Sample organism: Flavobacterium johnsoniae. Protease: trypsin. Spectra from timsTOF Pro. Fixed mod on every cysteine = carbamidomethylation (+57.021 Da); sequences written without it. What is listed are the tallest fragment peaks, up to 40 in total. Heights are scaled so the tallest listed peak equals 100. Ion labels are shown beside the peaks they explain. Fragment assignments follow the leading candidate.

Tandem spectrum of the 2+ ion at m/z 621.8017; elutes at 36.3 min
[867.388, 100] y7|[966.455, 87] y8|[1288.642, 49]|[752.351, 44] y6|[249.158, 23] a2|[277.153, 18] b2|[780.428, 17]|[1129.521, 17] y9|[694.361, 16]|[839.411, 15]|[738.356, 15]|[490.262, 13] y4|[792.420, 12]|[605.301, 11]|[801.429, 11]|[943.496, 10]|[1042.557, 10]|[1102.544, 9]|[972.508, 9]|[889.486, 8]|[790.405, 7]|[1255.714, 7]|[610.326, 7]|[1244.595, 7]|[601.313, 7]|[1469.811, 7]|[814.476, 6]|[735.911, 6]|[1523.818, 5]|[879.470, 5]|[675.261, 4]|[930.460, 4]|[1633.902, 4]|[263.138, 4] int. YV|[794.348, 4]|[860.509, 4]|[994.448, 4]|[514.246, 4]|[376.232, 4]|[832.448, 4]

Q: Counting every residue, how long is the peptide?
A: Length: 10 residues.

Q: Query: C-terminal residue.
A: R, that is, arginine.

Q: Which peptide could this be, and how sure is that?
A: LYVDFDESVR
P(correct): 0.99

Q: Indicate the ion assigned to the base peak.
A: m/z 867.388, ion y7, the last 7 residues (DFDESVR), charge 1+.

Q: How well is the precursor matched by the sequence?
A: m/z calculated: 621.8037. Resulting error: -3.2 ppm.